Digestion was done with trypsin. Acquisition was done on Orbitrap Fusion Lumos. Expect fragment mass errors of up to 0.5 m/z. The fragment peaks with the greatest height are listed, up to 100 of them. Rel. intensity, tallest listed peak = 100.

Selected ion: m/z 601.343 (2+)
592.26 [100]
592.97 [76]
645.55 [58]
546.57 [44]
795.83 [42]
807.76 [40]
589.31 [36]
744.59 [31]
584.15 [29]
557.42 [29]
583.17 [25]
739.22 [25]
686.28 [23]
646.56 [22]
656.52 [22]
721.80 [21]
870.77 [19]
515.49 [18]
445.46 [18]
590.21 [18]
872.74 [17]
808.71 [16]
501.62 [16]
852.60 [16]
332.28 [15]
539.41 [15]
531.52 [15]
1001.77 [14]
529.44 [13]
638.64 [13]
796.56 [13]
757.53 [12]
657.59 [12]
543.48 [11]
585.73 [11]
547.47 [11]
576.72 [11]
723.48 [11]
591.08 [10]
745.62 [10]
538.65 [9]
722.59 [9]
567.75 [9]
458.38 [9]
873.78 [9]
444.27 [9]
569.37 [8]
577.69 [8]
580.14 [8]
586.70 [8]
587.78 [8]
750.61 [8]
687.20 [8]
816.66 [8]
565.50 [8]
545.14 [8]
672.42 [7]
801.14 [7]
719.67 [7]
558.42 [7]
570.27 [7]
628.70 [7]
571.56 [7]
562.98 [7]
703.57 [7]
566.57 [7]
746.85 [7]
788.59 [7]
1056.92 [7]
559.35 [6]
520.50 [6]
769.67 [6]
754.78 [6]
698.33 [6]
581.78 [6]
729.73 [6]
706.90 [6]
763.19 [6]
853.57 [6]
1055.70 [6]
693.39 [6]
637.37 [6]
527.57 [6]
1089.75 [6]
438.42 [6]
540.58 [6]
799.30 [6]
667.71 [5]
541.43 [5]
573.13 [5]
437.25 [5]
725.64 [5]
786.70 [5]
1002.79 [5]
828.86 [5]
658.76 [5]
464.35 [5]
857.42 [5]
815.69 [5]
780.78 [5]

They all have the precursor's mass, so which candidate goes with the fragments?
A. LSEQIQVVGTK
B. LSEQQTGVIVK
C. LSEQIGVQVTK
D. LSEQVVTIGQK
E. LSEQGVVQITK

D (LSEQVVTIGQK). b and y ion matches: 9 for A, 11 for B, 10 for C, 16 for D and 10 for E.

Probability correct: 99%
Fragment ions:
y3: 332.28
y4: 445.46
y5: 546.57
y6: 645.55
y7: 744.59
y8: 872.74
y9: 1001.77
y9^2: 501.62
b4: 458.38
b5: 557.42
b6: 656.52
b7: 757.53
b8: 870.77
b10: 1055.70
b5-H2O: 539.41
b8-H2O: 852.60
y5-NH3 or a5: 529.44
p-H2O^2: 592.26
b5-H2O isotope: 540.58
y5 isotope: 547.47
b5 isotope: 558.42
y6 isotope: 646.56
b6 isotope: 657.59
y7 isotope: 745.62
y8 isotope: 873.78
y9 isotope: 1002.79